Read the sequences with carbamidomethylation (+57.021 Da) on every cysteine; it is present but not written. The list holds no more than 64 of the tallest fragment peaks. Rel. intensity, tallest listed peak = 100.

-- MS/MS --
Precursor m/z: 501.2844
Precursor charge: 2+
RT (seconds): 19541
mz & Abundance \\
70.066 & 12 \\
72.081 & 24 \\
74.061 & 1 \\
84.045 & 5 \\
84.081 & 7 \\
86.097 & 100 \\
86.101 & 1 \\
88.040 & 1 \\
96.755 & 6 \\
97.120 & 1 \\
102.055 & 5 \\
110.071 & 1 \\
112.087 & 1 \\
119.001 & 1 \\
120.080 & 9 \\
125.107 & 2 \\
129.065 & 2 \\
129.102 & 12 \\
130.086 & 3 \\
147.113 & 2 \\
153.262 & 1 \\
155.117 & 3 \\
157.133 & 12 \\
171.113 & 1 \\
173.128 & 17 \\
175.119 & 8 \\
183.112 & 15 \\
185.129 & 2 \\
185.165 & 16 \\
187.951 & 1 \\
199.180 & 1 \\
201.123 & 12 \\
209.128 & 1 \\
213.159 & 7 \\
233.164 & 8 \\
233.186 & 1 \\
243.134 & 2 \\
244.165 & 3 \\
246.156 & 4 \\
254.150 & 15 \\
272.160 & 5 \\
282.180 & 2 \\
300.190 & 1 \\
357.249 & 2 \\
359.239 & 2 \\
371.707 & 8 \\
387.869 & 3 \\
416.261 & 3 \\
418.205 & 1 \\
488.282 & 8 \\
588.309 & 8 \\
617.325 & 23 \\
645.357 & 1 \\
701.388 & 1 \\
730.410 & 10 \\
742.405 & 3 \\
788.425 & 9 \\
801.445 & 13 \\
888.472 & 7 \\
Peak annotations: y(1) (175.119), y(2) (246.156), y(3) (359.239), y(4) (488.282), y(5) (617.325), y(6) (730.410), y(7) (801.445), y(8) (888.472), b(2) (201.123), b(3) (272.160), b(2)-H2O (183.112), b(3)-H2O (254.150), a(2) (173.128), a(3) (244.165), int. AI-CO (157.133), int. AI (185.129), int. IE (243.134), imm E-H2O (84.045), imm L/I (86.097), imm E (102.055), imm R-NH3 (112.087)
Top candidate: LSAIEEIAR
ID confidence: 99%
Modifications: none | Elemental formula: C43H76N12O15 | Calculated mass: 1000.5553 Da | Share of listed intensity explained: 61% | Bond coverage: 8 of 8 | Protein: Staphylococcal nuclease domain-containing protein 1 (TRIADDRAFT_49990, B3RRQ5) | Position in protein: 131-139 | Neutral mass: 1000.554 Da | Stretches of unproven order: none

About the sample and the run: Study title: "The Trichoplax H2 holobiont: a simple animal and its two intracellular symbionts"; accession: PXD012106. Source species: Trichoplax sp. H2. Conditions of this sample: material: whole animals. The proteins underwent trypsin digestion. For these measurements the instrument was Q Exactive and fragmentation was done by HCD.